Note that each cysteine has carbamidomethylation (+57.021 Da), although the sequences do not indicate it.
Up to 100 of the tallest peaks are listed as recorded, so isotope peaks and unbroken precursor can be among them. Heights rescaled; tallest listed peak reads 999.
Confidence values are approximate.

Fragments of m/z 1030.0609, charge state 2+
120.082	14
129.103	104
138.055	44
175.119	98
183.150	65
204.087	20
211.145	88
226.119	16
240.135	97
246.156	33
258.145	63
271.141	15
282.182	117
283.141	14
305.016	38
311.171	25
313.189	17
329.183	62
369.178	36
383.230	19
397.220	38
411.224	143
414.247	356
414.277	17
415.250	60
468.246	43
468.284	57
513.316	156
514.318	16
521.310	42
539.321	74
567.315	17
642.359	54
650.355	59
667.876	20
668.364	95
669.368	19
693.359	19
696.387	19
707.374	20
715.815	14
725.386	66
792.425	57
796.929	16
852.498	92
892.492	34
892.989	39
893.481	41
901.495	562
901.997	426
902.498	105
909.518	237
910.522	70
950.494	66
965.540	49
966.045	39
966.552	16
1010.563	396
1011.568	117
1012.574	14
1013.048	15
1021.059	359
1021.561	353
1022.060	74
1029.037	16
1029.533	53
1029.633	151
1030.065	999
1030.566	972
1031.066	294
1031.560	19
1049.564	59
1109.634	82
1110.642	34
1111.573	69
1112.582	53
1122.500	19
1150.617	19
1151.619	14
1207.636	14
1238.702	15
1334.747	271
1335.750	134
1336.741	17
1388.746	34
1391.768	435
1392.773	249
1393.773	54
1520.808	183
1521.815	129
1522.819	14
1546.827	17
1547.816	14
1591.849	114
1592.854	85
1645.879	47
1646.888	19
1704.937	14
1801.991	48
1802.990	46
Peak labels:
m/z 175.119: y1 +R
m/z 246.156: y2 +A
m/z 414.247: y4 +PA
m/z 513.316: y5 +V
m/z 642.359: y6 +E
m/z 852.498: y8 +PI
m/z 909.518: y9 +G
m/z 1010.563: y10 +T
m/z 1109.634: y11 +V
m/z 1334.747: y13 +PQ
m/z 667.876: y13^2+
m/z 1391.768: y14 +G
m/z 696.387: y14^2+
m/z 1520.808: y15 +E
m/z 1591.849: y16 +A
m/z 1704.937: y17 +L
m/z 1801.991: y18 +P
m/z 901.495: y18^2+
m/z 965.540: y19^2+ +K
m/z 258.145: b2 +EK
m/z 468.284: b4 +PL
m/z 539.321: b5 +A
m/z 668.364: b6 +E
m/z 725.386: b7 +G
m/z 950.494: b9 +PQ
m/z 1049.564: b10 +V
m/z 1150.617: b11 +T
m/z 1207.636: b12 +G
m/z 1546.827: b15 +PIE
m/z 1645.879: b16 +V
m/z 397.220: y4-NH3
m/z 892.492: y9-NH3
m/z 240.135: b2-H2O
m/z 521.310: b5-H2O
m/z 650.355: b6-H2O
m/z 707.374: b7-H2O
m/z 1021.059: precursor-H2O^2+
m/z 1030.065: precursor^2+
m/z 183.150: PL-CO internal
m/z 211.145: PL internal
m/z 226.119: PQ internal
m/z 282.182: PLA internal
m/z 283.141: GPQ internal
m/z 311.171: QVT-H2O internal
m/z 329.183: QVT internal
m/z 411.224: PLAE internal
m/z 468.246: PLAEG internal
m/z 415.250: y4 M+1
m/z 514.318: y5 M+1
m/z 669.368: b6 M+1
m/z 901.997: y18^2+ M+1
m/z 902.498: y18^2+ M+2
m/z 910.522: y9 M+1
m/z 966.045: y19^2+ M+1
m/z 966.552: y19^2+ M+2
m/z 1011.568: y10 M+1
m/z 1012.574: y10 M+2
m/z 1021.561: precursor-H2O^2+ M+1
m/z 1022.060: precursor-H2O^2+ M+2
m/z 1030.566: precursor^2+ M+1
m/z 1031.066: precursor^2+ M+2
m/z 1031.560: precursor^2+ M+3
m/z 1110.642: y11 M+1
m/z 1151.619: b11 M+1
m/z 1335.750: y13 M+1
m/z 1392.773: y14 M+1
m/z 1393.773: y14 M+2
m/z 1521.815: y15 M+1
m/z 1522.819: y15 M+2
m/z 1592.854: y16 M+1
m/z 1646.888: b16 M+1
m/z 1802.990: y18 M+1
Top hit: EKPLAEGPQVTGPIEVPAAR [secure]
Modified residues: none
Formula: C91H151N25O29
Share of listed intensity explained: 91%
Backbone bonds with an ion: 16 of 19
Taxon: Homo sapiens
Order taken from the database: P8-Q9, P13-I14, P17-A18

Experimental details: The sample derives from Homo sapiens. The sample: material: kidney tissue; method: LC-MS/MS, Q Exactive HF. Peptide fragmentation: HCD.